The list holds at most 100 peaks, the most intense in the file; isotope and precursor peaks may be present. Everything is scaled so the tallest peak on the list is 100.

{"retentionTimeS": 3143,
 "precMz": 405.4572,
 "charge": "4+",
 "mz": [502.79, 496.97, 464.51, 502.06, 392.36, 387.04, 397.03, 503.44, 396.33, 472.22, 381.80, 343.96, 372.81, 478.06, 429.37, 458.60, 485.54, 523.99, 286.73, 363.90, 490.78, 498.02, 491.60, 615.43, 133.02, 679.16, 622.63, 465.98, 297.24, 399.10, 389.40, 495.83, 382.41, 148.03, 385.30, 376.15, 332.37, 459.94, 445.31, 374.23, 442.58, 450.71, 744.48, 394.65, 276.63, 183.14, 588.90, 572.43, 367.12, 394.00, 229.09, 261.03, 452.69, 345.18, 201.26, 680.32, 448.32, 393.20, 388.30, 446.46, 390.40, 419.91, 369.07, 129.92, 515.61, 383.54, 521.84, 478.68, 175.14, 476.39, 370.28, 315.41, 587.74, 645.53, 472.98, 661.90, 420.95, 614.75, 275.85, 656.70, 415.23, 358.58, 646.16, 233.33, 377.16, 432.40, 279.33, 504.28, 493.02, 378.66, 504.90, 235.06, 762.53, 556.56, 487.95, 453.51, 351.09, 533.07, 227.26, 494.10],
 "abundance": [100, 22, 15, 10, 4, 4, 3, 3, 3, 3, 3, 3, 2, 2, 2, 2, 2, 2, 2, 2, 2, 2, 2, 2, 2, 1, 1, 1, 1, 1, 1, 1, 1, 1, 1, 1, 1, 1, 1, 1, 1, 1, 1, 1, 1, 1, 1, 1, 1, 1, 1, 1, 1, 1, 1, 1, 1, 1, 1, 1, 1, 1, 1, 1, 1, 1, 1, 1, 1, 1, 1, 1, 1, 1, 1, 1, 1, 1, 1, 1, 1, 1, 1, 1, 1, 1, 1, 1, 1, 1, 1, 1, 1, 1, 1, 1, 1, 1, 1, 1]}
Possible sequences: {"IDTDKFHFIKPEE": "98%"}
Mods: none
Molecular formula: C75H111N17O23
Calculated monoisotopic mass: 1617.8039 Da
Precursor error: -2.6 ppm
Cleavages seen: 5 of 12
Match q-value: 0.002
Annotated peaks:
mz,ion
372.81,y6-H2O^2
381.80,y6^2
392.36,y9^3
429.37,b7^2
464.51,y11^3
496.97,y12-H2O^3 or y12-NH3^3
502.06,y4
502.79,b8^2 or y12^3
523.99,y8^2

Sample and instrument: Organism: Bacteroides thetaiotaomicron. Conditions of this sample: strain: 3731. The digestion used trypsin. Instrument: LTQ Orbitrap Classic (fragmentation by CID). Fragments were measured at unit resolution, so match them within 0.5 m/z.